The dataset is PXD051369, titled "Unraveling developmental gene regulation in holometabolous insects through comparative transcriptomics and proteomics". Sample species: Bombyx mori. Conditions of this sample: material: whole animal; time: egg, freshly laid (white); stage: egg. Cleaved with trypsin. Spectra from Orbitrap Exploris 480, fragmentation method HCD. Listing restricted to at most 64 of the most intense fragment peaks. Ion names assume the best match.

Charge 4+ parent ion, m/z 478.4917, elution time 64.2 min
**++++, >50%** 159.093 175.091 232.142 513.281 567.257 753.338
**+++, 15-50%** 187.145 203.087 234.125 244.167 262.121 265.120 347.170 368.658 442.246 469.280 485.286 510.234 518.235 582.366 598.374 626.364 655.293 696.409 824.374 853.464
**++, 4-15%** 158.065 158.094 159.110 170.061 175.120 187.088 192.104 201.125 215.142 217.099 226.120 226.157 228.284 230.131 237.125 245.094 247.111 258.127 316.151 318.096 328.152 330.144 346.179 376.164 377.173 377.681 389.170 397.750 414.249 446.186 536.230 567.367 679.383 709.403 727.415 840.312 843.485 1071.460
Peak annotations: y1-NH3 (158.094); y1 (175.120); y2 (232.142); internal-LSN[Deamidated] (316.151); internal-SN[Deamidated]D (318.096); y6²⁺ (328.152); y3-NH3 (330.144); y3 (347.170); y7²⁺ (377.681); a4 (414.249); b4 (442.246); a5 (485.286); b5 (513.281); y5 (518.235); y10²⁺ (536.230); a6 (598.374); b6 (626.364); y6 (655.293); b7-H2O (709.403); b7 (727.415); y10 (1071.460)
Sequences that fit: {"RDGLALTLSN[Deamidated]DVHGNDGR": "fairly confident, 95%"}
Modifications: deamidation on N10
Error: +7.0 ppm
Cleavages seen: 11 of 17
Precursor neutral mass: 1909.938 Da